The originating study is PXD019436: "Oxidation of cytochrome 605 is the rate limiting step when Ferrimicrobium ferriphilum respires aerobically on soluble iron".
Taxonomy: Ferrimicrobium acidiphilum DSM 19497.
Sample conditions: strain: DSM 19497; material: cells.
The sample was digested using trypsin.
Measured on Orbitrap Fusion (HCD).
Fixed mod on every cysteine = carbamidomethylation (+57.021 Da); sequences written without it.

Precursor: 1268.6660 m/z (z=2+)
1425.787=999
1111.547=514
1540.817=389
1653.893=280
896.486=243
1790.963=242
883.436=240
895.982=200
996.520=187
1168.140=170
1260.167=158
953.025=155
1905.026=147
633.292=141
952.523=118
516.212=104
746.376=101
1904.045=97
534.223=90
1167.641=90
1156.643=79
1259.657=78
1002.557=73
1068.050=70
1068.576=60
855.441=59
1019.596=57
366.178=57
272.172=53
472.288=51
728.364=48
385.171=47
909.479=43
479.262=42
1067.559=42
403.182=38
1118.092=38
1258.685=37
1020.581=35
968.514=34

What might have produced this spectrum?
1) SDVTMVLHLDPATHSAYLLSLPR, probability 99%

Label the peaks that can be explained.
272.172 = y2+, 366.178 = HLD internal, 385.171 = b4-H2O+, 403.182 = b4+, 472.288 = y4+, 479.262 = LHLD internal, 516.212 = b5-H2O+, 534.223 = b5+, 633.292 = b6+, 728.364 = b7-H2O+, 746.376 = b7+, 855.441 = a8+, 883.436 = b8+, 895.982 = y16++, 896.486 = y16++ isotope, 952.523 = y17++, 953.025 = y17++ isotope, 996.520 = b9+, 1002.557 = y9-NH3+, 1019.596 = y9+, 1111.547 = b10+, 1156.643 = y10+, 1167.641 = y21++, 1168.140 = y21++ isotope, 1259.657 = prec-H2O++, 1260.167 = prec-H2O++ isotope, 1425.787 = y13+, 1540.817 = y14+, 1653.893 = y15+, 1790.963 = y16+, 1904.045 = y17+